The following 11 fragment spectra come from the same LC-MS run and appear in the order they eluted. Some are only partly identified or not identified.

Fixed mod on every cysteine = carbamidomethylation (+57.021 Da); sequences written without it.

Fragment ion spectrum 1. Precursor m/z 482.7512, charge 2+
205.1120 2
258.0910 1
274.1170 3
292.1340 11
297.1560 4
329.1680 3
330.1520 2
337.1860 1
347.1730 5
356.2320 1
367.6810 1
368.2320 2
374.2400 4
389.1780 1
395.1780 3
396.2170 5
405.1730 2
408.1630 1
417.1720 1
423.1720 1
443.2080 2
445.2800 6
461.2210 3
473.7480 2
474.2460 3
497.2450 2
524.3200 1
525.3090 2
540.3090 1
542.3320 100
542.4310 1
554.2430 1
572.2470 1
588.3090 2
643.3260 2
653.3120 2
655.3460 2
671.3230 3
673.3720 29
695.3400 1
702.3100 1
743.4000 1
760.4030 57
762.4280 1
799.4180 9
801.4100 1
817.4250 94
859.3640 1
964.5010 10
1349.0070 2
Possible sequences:
1) FGSMPAQVK (confidence 0.99)
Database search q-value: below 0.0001; Precursor neutral mass: 963.488 Da
Assignments:
205.1120 2 ?
258.0910 1 ?
274.1170 3 b3-H2O
292.1340 11 b3
297.1560 4 int. PAQ
329.1680 3 ?
330.1520 2 ?
337.1860 1 y6 2+
347.1730 5 ?
356.2320 1 y3-H2O
367.6810 1 ?
368.2320 2 ?
374.2400 4 y3
389.1780 1 ?
395.1780 3 a4
396.2170 5 ?
405.1730 2 ?
408.1630 1 ?
417.1720 1 ?
423.1720 1 b4
443.2080 2 ?
445.2800 6 y4
461.2210 3 ?
473.7480 2 precursor-H2O 2+
474.2460 3 ?
497.2450 2 ?
524.3200 1 ?
525.3090 2 y5-NH3
540.3090 1 ?
542.3320 100 y5
542.4310 1 ?
554.2430 1 ?
572.2470 1 ?
588.3090 2 ?
643.3260 2 ?
653.3120 2 ?
655.3460 2 ?
671.3230 3 ?
673.3720 29 y6
695.3400 1 ?
702.3100 1 ?
743.4000 1 ?
760.4030 57 y7
762.4280 1 ?
799.4180 9 y8-H2O
801.4100 1 ?
817.4250 94 y8
859.3640 1 ?
964.5010 10 precursor
1349.0070 2 ?

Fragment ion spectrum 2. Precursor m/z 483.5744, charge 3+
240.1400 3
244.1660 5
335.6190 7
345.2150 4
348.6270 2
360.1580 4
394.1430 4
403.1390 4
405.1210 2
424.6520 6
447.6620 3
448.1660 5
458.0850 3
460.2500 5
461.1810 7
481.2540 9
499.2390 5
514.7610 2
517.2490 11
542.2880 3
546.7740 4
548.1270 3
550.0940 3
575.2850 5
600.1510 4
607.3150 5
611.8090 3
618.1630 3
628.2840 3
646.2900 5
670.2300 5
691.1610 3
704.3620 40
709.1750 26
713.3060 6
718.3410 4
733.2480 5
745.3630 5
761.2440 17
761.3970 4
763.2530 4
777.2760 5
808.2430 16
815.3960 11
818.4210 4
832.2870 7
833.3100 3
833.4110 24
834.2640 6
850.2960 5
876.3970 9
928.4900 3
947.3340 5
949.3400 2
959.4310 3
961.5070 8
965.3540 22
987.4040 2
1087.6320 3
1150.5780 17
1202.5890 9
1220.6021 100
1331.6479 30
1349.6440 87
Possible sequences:
1) VEAGMKEPFDTPK (confidence 0.99)
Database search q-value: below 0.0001; Precursor neutral mass: 1447.701 Da
Assignments:
240.1400 3 ?
244.1660 5 y2
335.6190 7 ?
345.2150 4 y3
348.6270 2 ?
360.1580 4 int. PFD
394.1430 4 ?
403.1390 4 ?
405.1210 2 ?
424.6520 6 ?
447.6620 3 ?
448.1660 5 ?
458.0850 3 ?
460.2500 5 ?
461.1810 7 ?
481.2540 9 y8 2+
499.2390 5 ?
514.7610 2 ?
517.2490 11 ?
542.2880 3 ?
546.7740 4 y9 2+
548.1270 3 ?
550.0940 3 ?
575.2850 5 y10 2+
600.1510 4 ?
607.3150 5 y5
611.8090 3 ?
618.1630 3 ?
628.2840 3 ?
646.2900 5 ?
670.2300 5 ?
691.1610 3 ?
704.3620 40 y6
709.1750 26 ?
713.3060 6 ?
718.3410 4 ?
733.2480 5 ?
745.3630 5 b7
761.2440 17 ?
761.3970 4 ?
763.2530 4 ?
777.2760 5 ?
808.2430 16 ?
815.3960 11 y7-H2O
818.4210 4 ?
832.2870 7 ?
833.3100 3 ?
833.4110 24 y7
834.2640 6 ?
850.2960 5 ?
876.3970 9 ?
928.4900 3 ?
947.3340 5 ?
949.3400 2 ?
959.4310 3 ?
961.5070 8 y8
965.3540 22 ?
987.4040 2 ?
1087.6320 3 ?
1150.5780 17 ?
1202.5890 9 y11-H2O
1220.6021 100 y11
1331.6479 30 y12-H2O
1349.6440 87 y12

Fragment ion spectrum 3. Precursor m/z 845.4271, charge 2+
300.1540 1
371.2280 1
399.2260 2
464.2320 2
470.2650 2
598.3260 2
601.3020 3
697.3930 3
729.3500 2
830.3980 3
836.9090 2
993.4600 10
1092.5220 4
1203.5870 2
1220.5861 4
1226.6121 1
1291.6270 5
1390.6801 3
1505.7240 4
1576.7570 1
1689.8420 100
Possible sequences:
1) IADVAQVYTQHASMR (confidence 0.99)
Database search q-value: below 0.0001; Precursor neutral mass: 1688.840 Da
Assignments:
300.1540 1 b3
371.2280 1 a4
399.2260 2 b4
464.2320 2 y4
470.2650 2 b5
598.3260 2 b6
601.3020 3 ?
697.3930 3 b7
729.3500 2 y6
830.3980 3 y7
836.9090 2 precursor-NH3 2+
993.4600 10 y8
1092.5220 4 y9
1203.5870 2 ?
1220.5861 4 y10
1226.6121 1 b11
1291.6270 5 y11
1390.6801 3 y12
1505.7240 4 y13
1576.7570 1 y14
1689.8420 100 precursor

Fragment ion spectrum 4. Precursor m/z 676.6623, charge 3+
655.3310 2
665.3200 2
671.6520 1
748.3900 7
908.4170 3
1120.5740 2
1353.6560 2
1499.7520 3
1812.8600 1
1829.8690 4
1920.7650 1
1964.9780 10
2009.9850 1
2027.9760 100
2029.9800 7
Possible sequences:
1) AQDVDHELPM[Oxidation]KPITMMR (confidence 0.55)
Precursor neutral mass: 2026.965 Da
Assignments:
655.3310 2 precursor-CH4SO 3+
665.3200 2 ?
671.6520 1 ?
748.3900 7 y6
908.4170 3 b8
1120.5740 2 y9
1353.6560 2 ?
1499.7520 3 y12
1812.8600 1 ?
1829.8690 4 ?
1920.7650 1 ?
1964.9780 10 ?
2009.9850 1 ?
2027.9760 100 precursor
2029.9800 7 ?

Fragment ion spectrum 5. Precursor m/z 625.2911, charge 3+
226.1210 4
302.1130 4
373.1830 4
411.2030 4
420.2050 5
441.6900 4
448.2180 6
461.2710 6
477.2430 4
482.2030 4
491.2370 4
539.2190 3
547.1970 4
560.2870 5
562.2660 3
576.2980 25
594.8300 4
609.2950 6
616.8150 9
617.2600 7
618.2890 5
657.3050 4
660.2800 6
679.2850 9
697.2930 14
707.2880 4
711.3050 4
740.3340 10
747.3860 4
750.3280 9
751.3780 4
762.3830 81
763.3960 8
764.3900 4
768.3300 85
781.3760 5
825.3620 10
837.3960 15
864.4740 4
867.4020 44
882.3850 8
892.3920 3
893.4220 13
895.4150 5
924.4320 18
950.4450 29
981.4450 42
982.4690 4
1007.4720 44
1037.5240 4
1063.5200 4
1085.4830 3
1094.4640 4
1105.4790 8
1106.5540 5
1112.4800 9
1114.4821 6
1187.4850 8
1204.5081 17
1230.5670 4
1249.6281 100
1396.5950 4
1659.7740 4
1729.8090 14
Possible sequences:
1) GSAGEHSAAVGGMWDISNK (confidence 0.99)
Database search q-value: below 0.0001; Precursor neutral mass: 1872.851 Da
Assignments:
226.1210 4 ?
302.1130 4 int. WD
373.1830 4 y6-NH3 2+
411.2030 4 ?
420.2050 5 ?
441.6900 4 ?
448.2180 6 ?
461.2710 6 y4
477.2430 4 ?
482.2030 4 ?
491.2370 4 ?
539.2190 3 b6
547.1970 4 ?
560.2870 5 ?
562.2660 3 ?
576.2980 25 y5
594.8300 4 ?
609.2950 6 ?
616.8150 9 ?
617.2600 7 ?
618.2890 5 ?
657.3050 4 ?
660.2800 6 ?
679.2850 9 b8-H2O
697.2930 14 b8
707.2880 4 b15 2+
711.3050 4 ?
740.3340 10 a9
747.3860 4 ?
750.3280 9 b9-H2O
751.3780 4 ?
762.3830 81 y6
763.3960 8 ?
764.3900 4 ?
768.3300 85 b9
781.3760 5 ?
825.3620 10 ?
837.3960 15 ?
864.4740 4 ?
867.4020 44 b10
882.3850 8 ?
892.3920 3 ?
893.4220 13 y7
895.4150 5 ?
924.4320 18 b11
950.4450 29 y8
981.4450 42 b12
982.4690 4 ?
1007.4720 44 y9
1037.5240 4 ?
1063.5200 4 ?
1085.4830 3 ?
1094.4640 4 b13-H2O
1105.4790 8 ?
1106.5540 5 ?
1112.4800 9 b13
1114.4821 6 ?
1187.4850 8 ?
1204.5081 17 ?
1230.5670 4 ?
1249.6281 100 ?
1396.5950 4 ?
1659.7740 4 ?
1729.8090 14 y17

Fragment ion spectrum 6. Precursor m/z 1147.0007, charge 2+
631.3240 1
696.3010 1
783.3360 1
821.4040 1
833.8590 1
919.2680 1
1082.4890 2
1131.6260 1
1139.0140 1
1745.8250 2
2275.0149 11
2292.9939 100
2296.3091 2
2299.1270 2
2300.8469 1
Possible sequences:
1) QAADYFSGENQSSSANNMMLK (confidence 0.60)
Precursor neutral mass: 2291.987 Da
Assignments:
631.3240 1 ?
696.3010 1 b6
783.3360 1 b7
821.4040 1 y7
833.8590 1 ?
919.2680 1 ?
1082.4890 2 y10
1131.6260 1 ?
1139.0140 1 ?
1745.8250 2 ?
2275.0149 11 ?
2292.9939 100 precursor
2296.3091 2 ?
2299.1270 2 ?
2300.8469 1 ?

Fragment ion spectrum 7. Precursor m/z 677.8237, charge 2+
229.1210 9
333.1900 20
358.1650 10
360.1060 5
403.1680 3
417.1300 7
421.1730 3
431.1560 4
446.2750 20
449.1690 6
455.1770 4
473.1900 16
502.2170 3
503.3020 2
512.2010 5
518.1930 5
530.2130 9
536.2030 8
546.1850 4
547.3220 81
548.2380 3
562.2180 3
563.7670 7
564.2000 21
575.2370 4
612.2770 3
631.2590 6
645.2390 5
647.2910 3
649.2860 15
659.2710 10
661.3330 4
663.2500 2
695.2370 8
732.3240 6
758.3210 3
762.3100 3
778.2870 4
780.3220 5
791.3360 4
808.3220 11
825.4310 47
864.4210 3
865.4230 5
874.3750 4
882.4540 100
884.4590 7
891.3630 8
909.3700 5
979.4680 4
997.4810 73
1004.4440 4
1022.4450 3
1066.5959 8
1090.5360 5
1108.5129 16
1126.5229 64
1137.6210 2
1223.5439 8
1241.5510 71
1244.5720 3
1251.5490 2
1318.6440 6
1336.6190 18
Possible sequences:
1) IDEDGFMTITGR (confidence 0.99)
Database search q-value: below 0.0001; Precursor neutral mass: 1353.633 Da
Assignments:
229.1210 9 b2
333.1900 20 y3
358.1650 10 b3
360.1060 5 int. DED
403.1680 3 ?
417.1300 7 int. DEDG
421.1730 3 ?
431.1560 4 ?
446.2750 20 y4
449.1690 6 int. EDGF
455.1770 4 b4-H2O
473.1900 16 b4
502.2170 3 a5
503.3020 2 ?
512.2010 5 b5-H2O
518.1930 5 ?
530.2130 9 b5
536.2030 8 ?
546.1850 4 ?
547.3220 81 y5
548.2380 3 ?
562.2180 3 ?
563.7670 7 y10 2+
564.2000 21 ?
575.2370 4 ?
612.2770 3 y11-H2O 2+
631.2590 6 ?
645.2390 5 ?
647.2910 3 ?
649.2860 15 ?
659.2710 10 b6-H2O
661.3330 4 y6-NH3
663.2500 2 ?
695.2370 8 ?
732.3240 6 ?
758.3210 3 ?
762.3100 3 ?
778.2870 4 ?
780.3220 5 a7
791.3360 4 ?
808.3220 11 b7
825.4310 47 y7
864.4210 3 ?
865.4230 5 y8-NH3
874.3750 4 ?
882.4540 100 y8
884.4590 7 ?
891.3630 8 b8-H2O
909.3700 5 b8
979.4680 4 y9-H2O
997.4810 73 y9
1004.4440 4 b9-H2O
1022.4450 3 b9
1066.5959 8 ?
1090.5360 5 ?
1108.5129 16 y10-H2O
1126.5229 64 y10
1137.6210 2 ?
1223.5439 8 y11-H2O
1241.5510 71 y11
1244.5720 3 ?
1251.5490 2 ?
1318.6440 6 ?
1336.6190 18 ?

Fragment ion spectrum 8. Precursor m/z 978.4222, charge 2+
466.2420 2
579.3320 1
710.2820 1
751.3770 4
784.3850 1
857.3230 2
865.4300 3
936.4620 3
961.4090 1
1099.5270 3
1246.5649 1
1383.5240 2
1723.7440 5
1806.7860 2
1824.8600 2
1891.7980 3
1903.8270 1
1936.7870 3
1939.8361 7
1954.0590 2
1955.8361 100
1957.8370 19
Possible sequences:
1) MTGEGSFM[Oxidation]YANGDIFSGR (confidence 0.90)
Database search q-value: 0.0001; Precursor neutral mass: 1954.830 Da
Assignments:
466.2420 2 y4
579.3320 1 y5
710.2820 1 b7
751.3770 4 y7
784.3850 1 ?
857.3230 2 b8
865.4300 3 y8
936.4620 3 y9
961.4090 1 ?
1099.5270 3 y10
1246.5649 1 y11
1383.5240 2 ?
1723.7440 5 y16
1806.7860 2 y17-H2O
1824.8600 2 ?
1891.7980 3 ?
1903.8270 1 ?
1936.7870 3 ?
1939.8361 7 ?
1954.0590 2 ?
1955.8361 100 precursor
1957.8370 19 ?

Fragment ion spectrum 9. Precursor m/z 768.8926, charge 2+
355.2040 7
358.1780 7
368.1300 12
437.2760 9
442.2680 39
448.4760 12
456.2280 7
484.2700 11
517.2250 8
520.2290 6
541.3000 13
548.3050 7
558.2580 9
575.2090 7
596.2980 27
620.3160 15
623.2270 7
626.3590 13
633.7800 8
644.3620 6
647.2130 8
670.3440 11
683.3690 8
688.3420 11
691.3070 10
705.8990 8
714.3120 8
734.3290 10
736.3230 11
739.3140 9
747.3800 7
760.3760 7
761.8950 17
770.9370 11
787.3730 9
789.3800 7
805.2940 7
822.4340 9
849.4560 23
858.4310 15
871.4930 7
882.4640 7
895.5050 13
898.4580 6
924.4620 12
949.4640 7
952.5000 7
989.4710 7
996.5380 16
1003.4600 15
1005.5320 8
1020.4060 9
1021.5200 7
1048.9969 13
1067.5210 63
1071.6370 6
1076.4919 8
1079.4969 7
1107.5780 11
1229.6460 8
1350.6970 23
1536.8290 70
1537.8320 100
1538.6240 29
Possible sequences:
1) ADIGIAM[Oxidation]GIMGSAVSK (confidence 0.90)
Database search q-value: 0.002; Precursor neutral mass: 1535.771 Da
Assignments:
355.2040 7 ?
358.1780 7 ?
368.1300 12 ?
437.2760 9 ?
442.2680 39 ?
448.4760 12 ?
456.2280 7 ?
484.2700 11 ?
517.2250 8 ?
520.2290 6 ?
541.3000 13 b6
548.3050 7 y6
558.2580 9 ?
575.2090 7 ?
596.2980 27 ?
620.3160 15 ?
623.2270 7 ?
626.3590 13 ?
633.7800 8 ?
644.3620 6 ?
647.2130 8 ?
670.3440 11 ?
683.3690 8 ?
688.3420 11 b7
691.3070 10 ?
705.8990 8 ?
714.3120 8 ?
734.3290 10 ?
736.3230 11 ?
739.3140 9 ?
747.3800 7 ?
760.3760 7 precursor-NH3 2+
761.8950 17 ?
770.9370 11 ?
787.3730 9 ?
789.3800 7 ?
805.2940 7 ?
822.4340 9 ?
849.4560 23 y9
858.4310 15 b9
871.4930 7 ?
882.4640 7 ?
895.5050 13 ?
898.4580 6 ?
924.4620 12 ?
949.4640 7 ?
952.5000 7 ?
989.4710 7 b10
996.5380 16 ?
1003.4600 15 ?
1005.5320 8 ?
1020.4060 9 ?
1021.5200 7 ?
1048.9969 13 ?
1067.5210 63 y11
1071.6370 6 ?
1076.4919 8 ?
1079.4969 7 ?
1107.5780 11 ?
1229.6460 8 ?
1350.6970 23 y14
1536.8290 70 ?
1537.8320 100 ?
1538.6240 29 ?

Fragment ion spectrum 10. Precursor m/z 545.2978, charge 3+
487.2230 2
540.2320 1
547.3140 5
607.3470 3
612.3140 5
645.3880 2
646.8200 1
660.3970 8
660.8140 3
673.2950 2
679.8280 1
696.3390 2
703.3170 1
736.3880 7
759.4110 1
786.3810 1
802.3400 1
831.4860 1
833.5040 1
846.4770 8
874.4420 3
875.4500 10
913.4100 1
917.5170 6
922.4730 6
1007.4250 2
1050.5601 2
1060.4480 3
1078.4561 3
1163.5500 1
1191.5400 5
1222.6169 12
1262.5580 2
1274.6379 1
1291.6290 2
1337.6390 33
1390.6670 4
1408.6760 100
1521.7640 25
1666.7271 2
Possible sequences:
1) LLANGDKWEFEIAK (confidence 0.90)
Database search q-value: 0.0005; Precursor neutral mass: 1632.872 Da
Assignments:
487.2230 2 ?
540.2320 1 ?
547.3140 5 ?
607.3470 3 y5
612.3140 5 ?
645.3880 2 ?
646.8200 1 ?
660.3970 8 ?
660.8140 3 ?
673.2950 2 ?
679.8280 1 ?
696.3390 2 ?
703.3170 1 ?
736.3880 7 y6
759.4110 1 ?
786.3810 1 ?
802.3400 1 ?
831.4860 1 ?
833.5040 1 ?
846.4770 8 ?
874.4420 3 ?
875.4500 10 ?
913.4100 1 ?
917.5170 6 ?
922.4730 6 y7
1007.4250 2 ?
1050.5601 2 y8
1060.4480 3 ?
1078.4561 3 ?
1163.5500 1 ?
1191.5400 5 ?
1222.6169 12 y10
1262.5580 2 ?
1274.6379 1 ?
1291.6290 2 ?
1337.6390 33 ?
1390.6670 4 y12-NH3
1408.6760 100 ?
1521.7640 25 ?
1666.7271 2 ?

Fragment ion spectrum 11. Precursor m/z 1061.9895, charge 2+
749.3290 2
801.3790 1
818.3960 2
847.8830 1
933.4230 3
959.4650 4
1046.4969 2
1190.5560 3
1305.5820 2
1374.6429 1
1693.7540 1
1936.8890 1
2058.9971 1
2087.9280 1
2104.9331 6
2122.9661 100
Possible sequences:
1) ANMLM[Oxidation]QLDGSSPICEDIGR (confidence 0.80)
2) ANM[Oxidation]LMQLDGSSPICEDIGR (confidence 0.10)
Precursor neutral mass: 2121.964 Da
Assignments for the first candidate:
749.3290 2 y6
801.3790 1 ?
818.3960 2 b7
847.8830 1 ?
933.4230 3 b8
959.4650 4 y8
1046.4969 2 y9
1190.5560 3 y11
1305.5820 2 y12
1374.6429 1 b13
1693.7540 1 y15
1936.8890 1 ?
2058.9971 1 ?
2087.9280 1 ?
2104.9331 6 ?
2122.9661 100 precursor

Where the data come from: Taxon: Phytophthora nicotianae. Recorded for this sample: material: zoospore flagella membrane fraction; time: zoospore stage; medium: V8 liquid medium, then 2% water agar for 7 days, zoospores released in water; extract: membrane-enriched (Mem-PER), SDS-PAGE gel band in-gel tryptic digest. Peptides were produced with trypsin as the protease. Note that the instrument was timsTOF Pro.